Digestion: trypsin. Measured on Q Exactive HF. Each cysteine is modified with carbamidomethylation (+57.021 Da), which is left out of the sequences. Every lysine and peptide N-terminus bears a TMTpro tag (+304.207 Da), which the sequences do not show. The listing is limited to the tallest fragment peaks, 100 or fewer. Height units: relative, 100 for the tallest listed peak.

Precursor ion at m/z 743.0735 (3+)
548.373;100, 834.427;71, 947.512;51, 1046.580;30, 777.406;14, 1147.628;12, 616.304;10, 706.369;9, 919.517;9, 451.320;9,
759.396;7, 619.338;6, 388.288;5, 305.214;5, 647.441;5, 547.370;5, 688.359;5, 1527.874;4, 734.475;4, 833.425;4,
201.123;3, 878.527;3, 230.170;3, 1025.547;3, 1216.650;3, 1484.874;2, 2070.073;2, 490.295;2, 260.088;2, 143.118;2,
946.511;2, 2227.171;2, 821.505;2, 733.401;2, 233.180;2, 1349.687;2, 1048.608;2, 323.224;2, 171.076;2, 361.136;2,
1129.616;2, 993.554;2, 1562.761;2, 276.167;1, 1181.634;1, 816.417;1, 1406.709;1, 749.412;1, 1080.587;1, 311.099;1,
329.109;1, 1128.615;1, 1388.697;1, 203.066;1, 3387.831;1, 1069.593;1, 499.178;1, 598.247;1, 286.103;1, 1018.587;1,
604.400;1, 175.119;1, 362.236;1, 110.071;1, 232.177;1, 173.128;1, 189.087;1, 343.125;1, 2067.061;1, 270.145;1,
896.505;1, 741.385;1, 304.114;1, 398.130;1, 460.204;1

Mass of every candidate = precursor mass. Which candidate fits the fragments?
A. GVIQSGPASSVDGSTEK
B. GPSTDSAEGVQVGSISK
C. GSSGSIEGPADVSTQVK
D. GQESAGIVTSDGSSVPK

It's D: GQESAGIVTSDGSSVPK. Matched b and y ions stand at 2 for A, 3 for B, 2 for C and 20 for D.

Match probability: 99%
Peak assignments: y1 +K (451.320); y2 +P (548.373); y3 +V (647.441); y4 +S (734.475); y5 +S (821.505); y6 +G (878.527); y7 +D (993.554); y8 +S (1080.587); y9 +T (1181.634); b1 +G (362.236); b2 +Q (490.295); b3 +E (619.338); b4 +S (706.369); b5 +A (777.406); b6 +G (834.427); b7 +I (947.512); b8 +V (1046.580); b9 +T (1147.628); b11 +SD (1349.687); b12 +G (1406.709); b4-H2O (688.359); b5-H2O (759.396); b6-H2O (816.417); b9-H2O (1129.616); b10-H2O (1216.650); b12-H2O (1388.697); b14-H2O (1562.761); a5 (749.412); a7 (919.517); a8 (1018.587); TS-H2O internal (171.076); VT-CO internal (173.128); TS internal (189.087); VT internal (201.123); SD internal (203.066); SDG internal (260.088); TSD-H2O internal (286.103); TSD internal (304.114); TSDG internal (361.136); intact tag (305.214)